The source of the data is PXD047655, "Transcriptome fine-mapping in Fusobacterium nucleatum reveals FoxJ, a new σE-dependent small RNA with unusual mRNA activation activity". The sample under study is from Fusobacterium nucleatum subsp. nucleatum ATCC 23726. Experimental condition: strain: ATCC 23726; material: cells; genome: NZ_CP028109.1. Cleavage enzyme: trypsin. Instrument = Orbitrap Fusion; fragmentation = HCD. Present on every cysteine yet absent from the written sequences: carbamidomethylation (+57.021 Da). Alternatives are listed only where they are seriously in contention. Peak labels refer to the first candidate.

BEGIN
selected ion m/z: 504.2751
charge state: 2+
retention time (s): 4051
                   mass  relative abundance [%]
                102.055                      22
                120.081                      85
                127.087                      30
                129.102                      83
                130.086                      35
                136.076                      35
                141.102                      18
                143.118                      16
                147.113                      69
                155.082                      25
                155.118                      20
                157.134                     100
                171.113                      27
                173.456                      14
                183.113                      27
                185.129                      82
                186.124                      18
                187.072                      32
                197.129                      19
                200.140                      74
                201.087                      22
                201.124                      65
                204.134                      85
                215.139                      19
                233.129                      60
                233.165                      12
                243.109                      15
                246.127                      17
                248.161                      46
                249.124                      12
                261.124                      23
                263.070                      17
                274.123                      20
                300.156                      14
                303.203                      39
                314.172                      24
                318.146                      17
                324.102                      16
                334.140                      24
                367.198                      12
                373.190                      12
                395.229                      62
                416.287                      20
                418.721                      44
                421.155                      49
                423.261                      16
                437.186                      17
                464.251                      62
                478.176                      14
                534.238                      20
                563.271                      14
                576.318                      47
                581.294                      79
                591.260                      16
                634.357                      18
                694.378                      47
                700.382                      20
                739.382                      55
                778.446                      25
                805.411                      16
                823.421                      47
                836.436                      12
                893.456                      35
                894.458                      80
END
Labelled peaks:
mz,ion
147.113,y1 +K
248.161,y2 +T
395.229,y3 +F
581.294,y5 +GE
694.378,y6 +I
823.421,y7 +E
894.458,y8 +A
185.129,b2 +IA
314.172,b3 +E
129.102,y1-H2O
130.086,y1-NH3
805.411,y7-H2O
157.134,a2
300.156,internal EIG
334.140,internal GEF
102.055,imm E
120.081,imm F
Possible identities:
- IAEIGEFTK (0.99)
Mods: none; Formula: C46H74N10O15; Calculated mass: 1006.5335 Da; Precursor mass error: +2.1 ppm; Explained intensity: 41%; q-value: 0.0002; Observed mass: 1006.536 Da
Likely interfering peptide: IGPYCIVGK, 2+, precursor 503.77. Ions: b2 171.113, y2 204.134, y3 303.203, y4 416.287, y5 576.318, b5 591.260, y6 739.382, y7 836.436, y8 893.456